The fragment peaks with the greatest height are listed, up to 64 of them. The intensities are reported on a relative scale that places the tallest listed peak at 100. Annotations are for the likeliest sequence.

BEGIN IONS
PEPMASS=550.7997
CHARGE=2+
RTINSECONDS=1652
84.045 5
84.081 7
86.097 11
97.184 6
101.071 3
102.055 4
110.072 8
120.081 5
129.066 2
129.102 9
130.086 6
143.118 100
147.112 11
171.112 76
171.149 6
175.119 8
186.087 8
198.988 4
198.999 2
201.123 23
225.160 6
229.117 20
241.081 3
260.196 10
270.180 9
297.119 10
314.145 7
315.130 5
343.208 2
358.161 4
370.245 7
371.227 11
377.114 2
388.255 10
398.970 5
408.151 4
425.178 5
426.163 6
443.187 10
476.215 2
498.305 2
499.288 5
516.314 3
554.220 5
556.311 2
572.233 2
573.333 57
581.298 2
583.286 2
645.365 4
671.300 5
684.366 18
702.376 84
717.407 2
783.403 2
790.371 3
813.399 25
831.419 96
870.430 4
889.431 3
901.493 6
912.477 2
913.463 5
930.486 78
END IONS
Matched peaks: 147.11 [y_1 +K], 260.20 [y_2 +L], 388.26 [y_3 +Q], 516.31 [y_4 +Q], 573.33 [y_5 +G], 702.38 [y_6 +E], 831.42 [y_7 +E], 930.49 [y_8 +V], 171.11 [b_2 +AV], 270.18 [b_3 +V], 129.10 [y_1-18], 130.09 [y_1-17], 370.25 [y_3-18], 371.23 [y_3-17], 498.31 [y_4-18], 499.29 [y_4-17], 556.31 [y_5-17], 684.37 [y_6-18], 912.48 [y_8-18], 913.46 [y_8-17], 143.12 [a_2], 186.09 [internal GQ], 201.12 [internal VE-28], 229.12 [internal VE], 297.12 [internal EGQ-18], 314.15 [internal GQQ], 315.13 [internal EGQ], 358.16 [internal VEE], 443.19 [internal EGQQ], 84.05 [immonium E-18], 84.08 [immonium K-17], 86.10 [immonium L/I], 101.07 [immonium Q], 102.06 [immonium E]
What it could be:
1. AVVEEGQQLK 99%
Modified residues: none
Formula: C47H81N13O17
Precursor error: -2.3 ppm
Intensity explained: 83%
Backbone bonds with an ion: 8 of 9
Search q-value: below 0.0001
Protein's organism: Schistosoma mansoni
Measured neutral mass: 1099.585 Da
Stretches of unproven order: A1-V2

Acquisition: Organism(s): Schistosoma mansoni. Experimental condition: material: esophageal fragment of adult worm; time: adult, 45 days after mouse infection. Digestion of the proteins employed trypsin. Mass spectrometer: Q Exactive HF.